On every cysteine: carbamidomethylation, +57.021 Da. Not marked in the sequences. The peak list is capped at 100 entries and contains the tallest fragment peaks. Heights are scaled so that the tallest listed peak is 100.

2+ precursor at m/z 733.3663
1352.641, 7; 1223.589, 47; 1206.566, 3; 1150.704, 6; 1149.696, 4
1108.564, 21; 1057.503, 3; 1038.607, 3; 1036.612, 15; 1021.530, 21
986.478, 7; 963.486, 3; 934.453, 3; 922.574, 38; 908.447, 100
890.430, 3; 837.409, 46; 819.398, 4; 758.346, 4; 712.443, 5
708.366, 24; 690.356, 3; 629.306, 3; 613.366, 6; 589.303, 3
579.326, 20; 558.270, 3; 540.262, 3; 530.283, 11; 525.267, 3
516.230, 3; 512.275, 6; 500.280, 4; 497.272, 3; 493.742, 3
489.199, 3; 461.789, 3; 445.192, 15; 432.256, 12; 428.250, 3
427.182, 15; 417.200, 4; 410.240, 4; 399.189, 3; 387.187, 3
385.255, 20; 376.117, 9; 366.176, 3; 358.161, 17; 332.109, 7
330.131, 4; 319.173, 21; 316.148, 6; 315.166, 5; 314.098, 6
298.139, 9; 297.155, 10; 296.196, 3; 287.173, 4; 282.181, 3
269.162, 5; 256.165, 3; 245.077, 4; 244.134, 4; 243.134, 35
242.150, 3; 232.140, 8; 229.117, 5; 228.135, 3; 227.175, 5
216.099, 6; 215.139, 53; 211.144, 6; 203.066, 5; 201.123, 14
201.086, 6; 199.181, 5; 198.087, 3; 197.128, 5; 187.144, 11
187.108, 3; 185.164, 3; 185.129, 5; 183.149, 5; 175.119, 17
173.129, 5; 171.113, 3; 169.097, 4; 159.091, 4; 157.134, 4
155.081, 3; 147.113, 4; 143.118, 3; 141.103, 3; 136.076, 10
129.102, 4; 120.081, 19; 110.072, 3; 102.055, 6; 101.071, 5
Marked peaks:
908.447	y8
215.139	a2
1223.589	y11
837.409	y7
243.134	b2
708.366	y6
319.173	y3
1108.564	y10
1021.530	y9
579.326	y5
120.081	immonium F
175.119	y1
358.161	b3
427.182	b4-H2O
445.192	b4
201.123	internal SL
432.256	y4
298.139	internal DSL-H2O
232.140	y2
332.109	internal EDS
1352.641	y12
102.055	immonium E
201.086	internal AE
316.148	internal DSL
314.098	internal EDS-H2O
185.129	internal LA
173.129	internal SL-CO
203.066	internal DS
157.134	internal LA-CO
417.200	a4
819.398	y7-H2O
330.131	internal AEE
245.077	internal ED
244.134	b2+i
890.430	y8-H2O
1206.566	y11-NH3
387.187	internal DSLA
690.356	y6-H2O
540.262	b5-H2O
ID: LEDSLAEEFLSGR (confidence 99%)
Modified residues: none | Mass error: +5.7 ppm | Matched intensity: 65% | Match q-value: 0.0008 | Order not shown by the fragments: none

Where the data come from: Proteolysis: trypsin. Acquisition: HCD on Q Exactive.